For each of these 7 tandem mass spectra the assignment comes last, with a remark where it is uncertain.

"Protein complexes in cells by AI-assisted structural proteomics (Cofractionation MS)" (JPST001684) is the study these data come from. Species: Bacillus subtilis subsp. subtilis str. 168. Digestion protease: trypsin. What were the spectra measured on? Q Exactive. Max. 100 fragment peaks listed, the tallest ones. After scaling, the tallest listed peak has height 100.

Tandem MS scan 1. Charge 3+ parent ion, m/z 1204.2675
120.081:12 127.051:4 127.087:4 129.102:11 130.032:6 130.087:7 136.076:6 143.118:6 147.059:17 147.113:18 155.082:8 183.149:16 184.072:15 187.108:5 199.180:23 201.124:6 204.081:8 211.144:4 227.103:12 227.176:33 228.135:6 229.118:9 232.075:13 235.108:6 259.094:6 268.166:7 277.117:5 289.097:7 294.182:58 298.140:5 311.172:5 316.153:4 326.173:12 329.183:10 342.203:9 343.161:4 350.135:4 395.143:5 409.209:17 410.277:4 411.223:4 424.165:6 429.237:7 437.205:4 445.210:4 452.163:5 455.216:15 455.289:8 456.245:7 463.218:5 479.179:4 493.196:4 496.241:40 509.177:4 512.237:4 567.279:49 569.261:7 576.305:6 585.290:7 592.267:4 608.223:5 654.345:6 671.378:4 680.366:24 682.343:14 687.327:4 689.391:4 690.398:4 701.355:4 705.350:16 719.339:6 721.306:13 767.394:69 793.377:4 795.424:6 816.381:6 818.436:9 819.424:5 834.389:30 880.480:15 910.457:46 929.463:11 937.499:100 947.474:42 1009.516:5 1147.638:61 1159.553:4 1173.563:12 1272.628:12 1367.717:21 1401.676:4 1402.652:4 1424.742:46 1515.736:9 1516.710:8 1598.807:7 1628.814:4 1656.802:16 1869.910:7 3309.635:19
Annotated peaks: 937.499 [y9]; 767.394 [y7]; 1147.638 [y11]; 294.182 [y2]; 567.279 [y5]; 1424.742 [y14]; 947.474 [b8]; 496.241 [y4]; 227.176 [b2]; 680.366 [y6]; 199.180 [a2]; 1367.717 [y13]; 147.113 [y1]; 409.209 [y3]; 183.149 [int PI-CO]; 880.480 [y8]; 455.216 [int EPEV]; 232.075 [int GC[+71.0371]]; 1272.628 [b11]; 1173.563 [b10]; 326.173 [int PEV]; 120.081 [immonium F]; 227.103 [int EP]; 929.463 [b8-H2O]; 129.102 [y1-H2O]; 818.436 [b7]; 342.203 [int LID]; 229.118 [int ID]; 1515.736 [b14]; 204.081 [int GC[+71.0371]-CO]; 155.082 [int GP]; 455.289 [b4]; 1598.807 [y15]; 289.097 [int GC[+71.0371]G]; 1869.910 [y18]; 130.087 [y1-NH3]; 429.237 [int LIDS]; 268.166 [int GPI]; 569.261 [int PEVEGG]; 136.076 [immonium Y]; 228.135 [int GGI]; 235.108 [int SF]; 259.094 [int EE]; 201.124 [int LS]; 452.163 [int GC[+71.0371]GY]; 277.117 [int FE]; 463.218 [int IDSF]; 298.140 [int IDS-H2O]; 127.087 [int GP-CO]; 343.161 [int VEGG]; 211.144 [int PI]; 479.179 [int DSFE]; 493.196 [int SFEE]; 512.237 [int PEVEG]; 671.378 [b6-H2O]; 689.391 [b6]; 350.135 [int DSF]; 316.153 [int IDS]; 1628.814 [b15]; 1401.676 [b12]
ID: LLIDSFEEPEVEGGILDVGC[+71.0371]GYGPIGLSLASDFK (confidence 90%)

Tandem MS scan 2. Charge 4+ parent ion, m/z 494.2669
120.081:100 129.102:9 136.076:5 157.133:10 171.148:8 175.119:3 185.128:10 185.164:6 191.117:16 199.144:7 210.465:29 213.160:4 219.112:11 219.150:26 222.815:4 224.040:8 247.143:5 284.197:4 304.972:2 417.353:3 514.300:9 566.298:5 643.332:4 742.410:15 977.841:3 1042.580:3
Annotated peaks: 514.300 [y10²⁺]; 136.076 [immonium Y]; 175.119 [y1]
ID: KIIDAGDAYGLIPC[+71.0371]GLGAR (confidence 60%)

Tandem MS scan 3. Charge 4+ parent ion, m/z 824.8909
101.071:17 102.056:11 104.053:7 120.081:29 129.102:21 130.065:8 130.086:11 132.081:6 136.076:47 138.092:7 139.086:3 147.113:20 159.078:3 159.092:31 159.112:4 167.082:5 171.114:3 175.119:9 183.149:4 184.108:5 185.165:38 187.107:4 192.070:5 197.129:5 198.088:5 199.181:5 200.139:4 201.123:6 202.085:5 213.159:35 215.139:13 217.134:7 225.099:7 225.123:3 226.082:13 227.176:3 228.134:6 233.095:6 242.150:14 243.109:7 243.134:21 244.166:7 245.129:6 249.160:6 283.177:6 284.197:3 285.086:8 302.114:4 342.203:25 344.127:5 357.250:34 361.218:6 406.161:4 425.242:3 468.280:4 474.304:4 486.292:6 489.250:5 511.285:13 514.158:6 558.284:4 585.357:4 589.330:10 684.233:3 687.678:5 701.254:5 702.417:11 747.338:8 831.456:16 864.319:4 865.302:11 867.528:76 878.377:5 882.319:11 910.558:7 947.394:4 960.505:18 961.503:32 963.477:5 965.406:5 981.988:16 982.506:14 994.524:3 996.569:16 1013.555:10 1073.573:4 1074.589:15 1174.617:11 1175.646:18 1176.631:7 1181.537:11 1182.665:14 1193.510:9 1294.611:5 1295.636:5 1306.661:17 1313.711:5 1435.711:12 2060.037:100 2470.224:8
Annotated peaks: 2060.037 [y18]; 867.528 [y8]; 136.076 [immonium Y]; 357.250 [y3]; 159.092 [immonium W]; 120.081 [immonium F]; 129.102 [y1-H2O]; 147.113 [y1]; 101.071 [immonium Q]; 981.988 [y17²⁺]; 996.569 [y9]; 1182.665 [y11]; 511.285 [int PGKVE]; 102.056 [immonium E]; 130.086 [y1-NH3]; 865.302 [b7-NH3]; 882.319 [b7]; 747.338 [int PPFFEE]; 104.053 [immonium M]; 514.158 [b4-NH3]; 486.292 [y4]; 283.177 [int PGK]; 701.254 [b6-H2O]; 489.250 [int PPFF]; 1313.711 [y12]; 468.280 [y4-H2O]; 302.114 [b2]; 864.319 [b7-H2O]; 406.161 [int FEE]; 585.357 [y5]
ID: WDNDSTYIQNPPFFEEMSVEPGKVEPLK (confidence 90%)
Theoretical neutral mass: 3295.5383 Da
Intensity explained: 47%
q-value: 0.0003

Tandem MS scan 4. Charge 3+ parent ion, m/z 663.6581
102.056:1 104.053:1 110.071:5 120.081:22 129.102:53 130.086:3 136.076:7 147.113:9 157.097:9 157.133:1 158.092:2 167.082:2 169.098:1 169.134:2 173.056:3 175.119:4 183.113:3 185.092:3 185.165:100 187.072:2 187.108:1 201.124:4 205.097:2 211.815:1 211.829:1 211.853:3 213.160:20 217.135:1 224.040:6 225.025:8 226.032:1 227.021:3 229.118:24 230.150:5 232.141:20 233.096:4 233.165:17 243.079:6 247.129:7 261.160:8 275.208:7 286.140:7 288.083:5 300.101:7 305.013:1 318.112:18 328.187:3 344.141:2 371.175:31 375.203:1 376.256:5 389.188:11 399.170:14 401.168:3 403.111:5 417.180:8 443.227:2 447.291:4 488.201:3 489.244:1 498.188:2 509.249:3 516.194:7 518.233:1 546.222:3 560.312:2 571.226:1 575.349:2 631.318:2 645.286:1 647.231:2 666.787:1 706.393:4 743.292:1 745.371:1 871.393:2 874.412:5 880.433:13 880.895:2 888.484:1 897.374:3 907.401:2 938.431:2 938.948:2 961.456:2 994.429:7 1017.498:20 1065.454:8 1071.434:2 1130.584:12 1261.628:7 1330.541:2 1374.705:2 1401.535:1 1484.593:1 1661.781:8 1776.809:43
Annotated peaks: 185.165 [a2]; 129.102 [y1-H2O]; 1776.809 [y15]; 1017.498 [y8]; 213.160 [b2]; 880.433 [y7]; 1130.584 [y9]; 147.113 [y1]; 1661.781 [y14]; 275.208 [y2]; 1261.628 [y10]; 376.256 [y3]; 403.111 [int DGDD]; 110.071 [immonium H]; 288.083 [int DGD]; 706.393 [y6]; 447.291 [y4]; 328.187 [b3]; 130.086 [y1-NH3]; 509.249 [y8²⁺]; 401.168 [int GDDL]; 1374.705 [y11]; 631.318 [y10²⁺]; 575.349 [y5]; 745.371 [y12²⁺]; 104.053 [immonium M]
ID: LVDGDDLMLHC[+71.0371]MQATKK (confidence 90%)

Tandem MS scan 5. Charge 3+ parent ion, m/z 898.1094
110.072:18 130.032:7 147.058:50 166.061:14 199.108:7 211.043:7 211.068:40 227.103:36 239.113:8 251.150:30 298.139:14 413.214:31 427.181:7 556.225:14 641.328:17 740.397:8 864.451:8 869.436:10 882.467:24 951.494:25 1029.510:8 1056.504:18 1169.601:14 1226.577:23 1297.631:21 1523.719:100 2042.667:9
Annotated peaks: 1523.719 [y13]; 227.103 [int PE]; 413.214 [y3]; 251.150 [b2]; 951.494 [y8-NH3]; 882.467 [b9]; 1226.577 [y10]; 1297.631 [y11]; 110.072 [immonium H]; 1056.504 [b10]; 641.328 [y5]; 298.139 [int PEA]; 1169.601 [b11]; 556.225 [int PEAEE]; 869.436 [y7]; 740.397 [y6]; 239.113 [int HT]; 864.451 [b9-H2O]; 199.108 [int PE-CO]; 427.181 [int PEAE]
ID: IHTSTATVAC[+71.0371]LPEAEEVEVDIHEK (confidence 90%)

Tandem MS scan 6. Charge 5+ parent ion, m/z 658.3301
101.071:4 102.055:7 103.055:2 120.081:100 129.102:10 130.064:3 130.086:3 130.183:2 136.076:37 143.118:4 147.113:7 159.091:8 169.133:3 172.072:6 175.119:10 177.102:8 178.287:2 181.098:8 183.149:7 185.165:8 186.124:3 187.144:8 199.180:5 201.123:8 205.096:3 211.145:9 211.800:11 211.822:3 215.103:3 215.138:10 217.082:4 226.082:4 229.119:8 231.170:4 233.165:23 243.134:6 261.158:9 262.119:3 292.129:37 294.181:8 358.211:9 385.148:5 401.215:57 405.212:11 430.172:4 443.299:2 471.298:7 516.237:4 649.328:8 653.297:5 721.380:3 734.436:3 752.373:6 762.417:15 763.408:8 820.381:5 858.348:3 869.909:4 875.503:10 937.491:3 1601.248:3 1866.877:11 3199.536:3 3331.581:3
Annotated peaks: 120.081 [immonium F]; 401.215 [y3]; 136.076 [immonium Y]; 292.129 [b2]; 233.165 [int LF-CO]; 762.417 [b6]; 1866.877 [y17]; 405.212 [b3]; 875.503 [b7]; 215.138 [int TL]; 175.119 [y1]; 211.145 [int IP]; 261.158 [int LF]; 358.211 [int PLF]; 201.123 [int VE-CO]; 177.102 [int GF-CO]; 229.119 [int VE]; 187.144 [int TL-CO]; 183.149 [int IP-CO]; 102.055 [immonium E]; 471.298 [int IPLF]; 243.134 [int LE]; 172.072 [int NG]; 752.373 [y6]; 653.297 [y5]; 820.381 [y14²⁺]; 516.237 [y4]; 101.071 [immonium Q]; 869.909 [y15²⁺]; 217.082 [int DT]; 205.096 [int GF]; 937.491 [y8]; 215.103 [int VD]; 186.124 [int GK]; 262.119 [int GFG]
ID: YQIPLFIVENGFGAVDTLEEDGKVHDPER (confidence 90%)
Theoretical neutral mass: 3286.6146 Da
Intensity explained: 76%
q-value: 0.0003

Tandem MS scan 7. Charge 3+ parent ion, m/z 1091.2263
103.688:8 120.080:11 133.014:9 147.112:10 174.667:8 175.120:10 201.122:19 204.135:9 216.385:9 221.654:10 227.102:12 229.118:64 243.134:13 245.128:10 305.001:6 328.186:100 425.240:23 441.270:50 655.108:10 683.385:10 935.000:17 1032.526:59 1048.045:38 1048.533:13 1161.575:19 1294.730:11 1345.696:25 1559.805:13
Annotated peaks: 328.186 [b3]; 229.118 [b2]; 1032.526 [y9]; 441.270 [b4]; 1048.045 [y19²⁺]; 1345.696 [y12]; 425.240 [int PVID]; 201.122 [a2]; 1161.575 [y10]; 935.000 [y17²⁺]; 1559.805 [y14]; 243.134 [int LE]; 227.102 [int PE]; 120.080 [immonium F]; 147.112 [y1]; 245.128 [int FP]
ID: DLVILESMEFPEPVIDVAIEP[Oxidation]KSKADQDK (confidence 90%)
Theoretical neutral mass: 3270.6581 Da
Intensity explained: 81%